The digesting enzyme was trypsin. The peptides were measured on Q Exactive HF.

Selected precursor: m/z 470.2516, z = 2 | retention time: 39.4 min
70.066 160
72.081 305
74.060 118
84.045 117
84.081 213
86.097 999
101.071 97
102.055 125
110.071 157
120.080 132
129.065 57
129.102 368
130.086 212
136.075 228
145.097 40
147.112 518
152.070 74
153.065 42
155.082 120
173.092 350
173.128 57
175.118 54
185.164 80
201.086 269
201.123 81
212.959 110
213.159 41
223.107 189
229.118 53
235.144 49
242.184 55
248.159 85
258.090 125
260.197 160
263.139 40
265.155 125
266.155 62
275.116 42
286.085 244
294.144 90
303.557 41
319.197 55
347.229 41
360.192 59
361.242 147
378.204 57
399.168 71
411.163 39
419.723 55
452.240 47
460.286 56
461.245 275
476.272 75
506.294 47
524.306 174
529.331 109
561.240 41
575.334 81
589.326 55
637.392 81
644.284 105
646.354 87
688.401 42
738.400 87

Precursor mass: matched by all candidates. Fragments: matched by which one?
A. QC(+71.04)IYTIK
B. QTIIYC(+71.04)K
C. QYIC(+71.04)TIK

Candidate A.

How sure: 0.98
Peak identities: imm(T) (74.060), imm(Q-NH3) (84.045), imm(K-NH3) (84.081), imm(L/I) (86.097), a1 (101.071), y1-H2O (129.102), y1-NH3 (130.086), imm(Y) (136.075), y1 (147.112), y2-H2O (242.184), y2 (260.197), a2 (275.116), b2-NH3 (286.085), y5++ (319.197), internal IYT-H2O (360.192), y3 (361.242), internal IYT (378.204), b3-NH3 (399.168), parent-H2O++ (461.245), y4-H2O (506.294), y4 (524.306), b4-H2O (561.240), y5 (637.392)